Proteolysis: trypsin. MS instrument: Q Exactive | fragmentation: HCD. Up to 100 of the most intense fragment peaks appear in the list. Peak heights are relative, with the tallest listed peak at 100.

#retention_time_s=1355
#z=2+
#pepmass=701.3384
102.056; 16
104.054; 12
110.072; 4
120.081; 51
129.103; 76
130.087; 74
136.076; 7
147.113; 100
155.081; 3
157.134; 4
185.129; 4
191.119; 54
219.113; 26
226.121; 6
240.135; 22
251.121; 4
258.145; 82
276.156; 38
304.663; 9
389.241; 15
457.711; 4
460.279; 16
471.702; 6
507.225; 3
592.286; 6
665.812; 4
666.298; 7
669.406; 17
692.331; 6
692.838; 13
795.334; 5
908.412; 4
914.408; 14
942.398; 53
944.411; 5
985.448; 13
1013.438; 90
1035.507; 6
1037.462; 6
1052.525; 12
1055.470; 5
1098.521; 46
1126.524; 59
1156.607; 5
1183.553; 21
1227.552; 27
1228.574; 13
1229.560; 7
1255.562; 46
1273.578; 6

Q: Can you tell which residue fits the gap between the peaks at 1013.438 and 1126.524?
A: Here the gap is 113.086, a match for leucine or isoleucine (L/I) with its residue mass of 113.084.

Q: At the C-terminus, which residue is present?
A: Lysine, i.e. K.

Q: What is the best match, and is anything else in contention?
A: {"AFMC(cam)RFEALEK": "99%"}

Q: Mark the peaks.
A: Imm-E at 102.056, Imm-M at 104.054, Imm-F at 120.081, y1-H2O at 129.103, y1-NH3 at 130.087, y1 at 147.113, internal AL-CO at 157.134, internal AL at 185.129, a2 at 191.119, b2 at 219.113, y2-H2O at 258.145, y2 at 276.156, y3 at 389.241, y4 at 460.279, b7++ at 471.702, b8++ at 507.225, y9++ at 592.286, y10++ at 665.812, p-H2O++ at 692.331, a7 at 914.408, b7 at 942.398, a8 at 985.448, b8 at 1013.438, y8-NH3 at 1035.507, y8 at 1052.525, a9 at 1098.521, b9 at 1126.524, y9 at 1183.553, b10 at 1255.562

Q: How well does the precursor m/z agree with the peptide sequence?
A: Using the theoretical m/z of 701.3363, one obtains an error of +3.0 ppm.

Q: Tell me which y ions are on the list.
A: y1, y2, y3, y4, y8, y9 and y10.

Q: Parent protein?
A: Glutathione S-transferase Mu 3 (GSTM3, P21266), residues 187 to 197.

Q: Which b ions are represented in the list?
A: b2, b7, b8, b9 and b10.